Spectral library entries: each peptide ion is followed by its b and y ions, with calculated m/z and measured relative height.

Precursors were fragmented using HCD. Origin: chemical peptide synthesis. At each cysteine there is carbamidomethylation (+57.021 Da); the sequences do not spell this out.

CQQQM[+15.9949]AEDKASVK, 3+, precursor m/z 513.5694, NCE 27
- 147.113: 27 "y1"
- 246.181: 4 "y2"
- 266.676: 10 "y5^2"
- 289.096: 48 "b2"
- 324.190: 17 "y6^2"
- 333.213: 4 "y3"
- 388.711: 6 "y7^2"
- 404.250: 10 "y4"
- 417.155: 12 "b3"
- 424.230: 19 "y8^2"
- 497.747: 33 "y9^2"
- 532.345: 10 "y5"
- 545.214: 21 "b4"
- 561.777: 42 "y10^2"
- 603.748: 4 "b10^2"
- 625.806: 100 "y11^2"
- 647.264: 8 "b11^2"
- 647.372: 21 "y6"
- 689.835: 17 "y12^2"
- 692.249: 10 "b5"
- 696.798: 2 "b12^2"
- 763.286: 6 "b6"
- 776.415: 21 "y7"
- 847.452: 17 "y8"
- 892.329: 2 "b7"
- 994.487: 4 "y9"
- 1007.356: 4 "b8"

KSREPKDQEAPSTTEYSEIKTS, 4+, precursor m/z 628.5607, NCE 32
- 106.050: 24 "y1"
- 207.098: 48 "y2"
- 332.679: 15 "y6^2"
- 335.193: 100 "y3"
- 363.716: 6 "b6^2"
- 372.235: 6 "b3"
- 390.535: 6 "b10^3"
- 414.211: 30 "y7^2"
- 421.230: 6 "b7^2"
- 422.886: 21 "b11^3"
- 448.277: 55 "y4"
- 451.897: 9 "b12^3"
- 485.259: 3 "b8^2"
- 485.579: 6 "b13^3"
- 519.262: 6 "b14^3"
- 549.781: 9 "b9^2"
- 562.276: 6 "b15^3"
- 577.319: 30 "y5"
- 585.299: 58 "b10^2"
- 633.826: 9 "b11^2"
- 664.351: 67 "y6"
- 677.341: 30 "b12^2"
- 727.865: 39 "b13^2"
- 778.389: 36 "b14^2"
- 827.415: 36 "y7"
- 841.453: 6 "b7"
- 842.910: 94 "b15^2"
- 924.442: 9 "b16^2"
- 956.457: 9 "y8"
- 957.452: 3 "y17^2"
- 1032.479: 9 "b18^2"
- 1089.021: 6 "b19^2"

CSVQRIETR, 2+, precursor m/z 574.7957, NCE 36
- 175.119: 34 "y1"
- 248.070: 19 "b2"
- 276.167: 100 "y2"
- 347.138: 8 "b3"
- 405.209: 9 "y3"
- 437.216: 1 "b7^2"
- 451.264: 2 "y7^2"
- 475.197: 3 "b4"
- 494.780: 2 "y8^2"
- 518.293: 15 "y4"
- 631.298: 10 "b5"
- 744.382: 6 "b6"
- 873.425: 62 "b7"
- 974.472: 7 "b8"

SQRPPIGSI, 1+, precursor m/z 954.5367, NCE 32
- 216.098: 6 "b2"
- 372.199: 74 "b3"
- 469.252: 2 "b4"
- 486.292: 5 "y5"
- 583.345: 100 "y6"
- 679.389: 2 "b6"
- 736.410: 3 "b7"
- 739.446: 4 "y7"
- 823.442: 7 "b8"
- 867.505: 2 "y8"

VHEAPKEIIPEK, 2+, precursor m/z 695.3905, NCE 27
- 147.113: 14 "y1"
- 237.135: 54 "b2"
- 276.155: 4 "y2"
- 366.177: 30 "b3"
- 373.208: 100 "y3"
- 437.214: 22 "b4"
- 452.748: 2 "b8^2"
- 486.292: 6 "y4"
- 509.290: 1 "b9^2"
- 557.816: 2 "b10^2"
- 577.327: 2 "y10^2"
- 599.376: 2 "y5"
- 622.338: 4 "b11^2"
- 645.856: 43 "y11^2"
- 791.405: 2 "b7"
- 904.489: 12 "b8"
- 953.567: 28 "y8"
- 1017.573: 71 "b9"
- 1024.604: 20 "y9"
- 1153.646: 42 "y10"
- 1243.668: 4 "b11"

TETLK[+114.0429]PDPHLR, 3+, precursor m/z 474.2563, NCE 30
- 175.119: 10 "y1"
- 213.135: 12 "y3^2"
- 231.098: 39 "b2"
- 261.661: 97 "y4^2"
- 288.203: 12 "y2"
- 319.174: 2 "y5^2"
- 332.145: 9 "b3"
- 367.701: 14 "y6^2"
- 425.262: 22 "y3"
- 445.229: 2 "b4"
- 450.227: 2 "b7^2"
- 488.770: 38 "y7^2"
- 522.315: 100 "y4"
- 545.312: 15 "y8^2"
- 595.836: 5 "y9^2"
- 637.342: 7 "y5"
- 687.367: 8 "b5"
- 734.394: 87 "y6"
- 899.447: 2 "b7"
- 976.532: 7 "y7"

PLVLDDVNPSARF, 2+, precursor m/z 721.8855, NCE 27
- 166.086: 2 "y1"
- 211.144: 100 "b2"
- 310.213: 71 "b3"
- 322.187: 3 "y2"
- 393.224: 2 "y3"
- 423.297: 15 "b4"
- 480.257: 3 "y4"
- 538.324: 15 "b5"
- 567.283: 2 "y10^2"
- 577.309: 39 "y5"
- 616.817: 4 "y11^2"
- 639.346: 8 "b12^2"
- 653.350: 13 "b6"
- 673.359: 2 "y12^2"
- 691.352: 30 "y6"
- 752.419: 6 "b7"
- 790.421: 19 "y7"
- 866.462: 7 "b8"
- 905.448: 25 "y8"
- 1020.474: 55 "y9"
- 1133.559: 68 "y10"
- 1232.627: 49 "y11"
- 1345.711: 8 "y12"

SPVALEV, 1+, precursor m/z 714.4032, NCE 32
- 185.092: 17 "b2"
- 247.129: 5 "y2"
- 284.160: 49 "b3"
- 355.198: 100 "b4"
- 360.213: 2 "y3"
- 431.250: 2 "y4"
- 468.282: 35 "b5"
- 597.324: 18 "b6"
- 627.371: 3 "y6"

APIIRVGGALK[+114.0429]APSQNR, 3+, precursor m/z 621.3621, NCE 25
- 169.097: 10 "b2"
- 282.181: 6 "b3"
- 301.156: 21 "y5^2"
- 336.675: 5 "y6^2"
- 395.265: 2 "b4"
- 418.261: 3 "b9^2"
- 457.744: 15 "y7^2"
- 504.252: 5 "y4"
- 514.286: 7 "y8^2"
- 551.366: 5 "b5"
- 595.872: 35 "b11^2"
- 601.305: 100 "y5"
- 631.391: 41 "b12^2"
- 650.435: 4 "b6"
- 672.342: 55 "y6"
- 734.411: 6 "y13^2"
- 790.953: 16 "y14^2"
- 835.515: 14 "b9"
- 847.495: 24 "y15^2"
- 896.021: 5 "y16^2"
- 914.480: 9 "y7"
- 948.599: 26 "b10"
- 1190.737: 5 "b11"
- 1261.774: 6 "b12"

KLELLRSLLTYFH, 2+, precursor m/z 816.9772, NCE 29
- 156.077: 100 "y1"
- 303.145: 36 "y2"
- 371.229: 2 "b3"
- 466.208: 12 "y3"
- 533.853: 3 "b9^2"
- 567.256: 11 "y4"
- 584.377: 8 "b10^2"
- 665.908: 15 "b11^2"
- 680.340: 5 "y5"
- 696.388: 4 "y11^2"
- 739.443: 18 "b12^2"
- 752.930: 4 "y12^2"
- 953.614: 4 "b8"
- 1066.698: 12 "b9"
- 1167.746: 12 "b10"
- 1262.726: 4 "y10"
- 1330.809: 29 "b11"
- 1391.768: 7 "y11"
- 1477.878: 52 "b12"
- 1504.852: 2 "y12"

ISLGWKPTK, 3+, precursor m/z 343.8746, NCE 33
- 147.113: 18 "y1"
- 201.123: 18 "b2"
- 248.160: 18 "y2"
- 330.197: 2 "y5^2"
- 345.213: 100 "y3"
- 358.708: 9 "y6^2"
- 415.250: 6 "y7^2"
- 458.766: 2 "y8^2"
- 473.308: 22 "y4"
- 659.388: 4 "y5"
- 716.409: 41 "y6"

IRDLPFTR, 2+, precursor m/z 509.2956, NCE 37
- 175.119: 94 "y1"
- 249.655: 2 "b4^2"
- 260.648: 3 "y4^2"
- 270.192: 19 "b2"
- 276.167: 9 "y2"
- 298.182: 14 "b5^2"
- 371.716: 1 "b6^2"
- 385.219: 64 "b3"
- 422.240: 4 "b7^2"
- 423.235: 9 "y3"
- 452.754: 22 "y7^2"
- 498.303: 65 "b4"
- 520.288: 81 "y4"
- 595.356: 5 "b5"
- 633.372: 100 "y5"
- 742.425: 48 "b6"
- 748.399: 77 "y6"
- 843.472: 16 "b7"

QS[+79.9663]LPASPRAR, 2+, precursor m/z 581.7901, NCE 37
- 175.119: 37 "y1"
- 246.156: 8 "y2"
- 293.675: 5 "y5^2"
- 329.193: 2 "y6^2"
- 377.720: 81 "y7^2"
- 434.262: 22 "y8^2"
- 499.310: 16 "y4"
- 586.342: 13 "y5"
- 657.379: 15 "y6"
- 754.432: 100 "y7"
- 867.516: 2 "y8"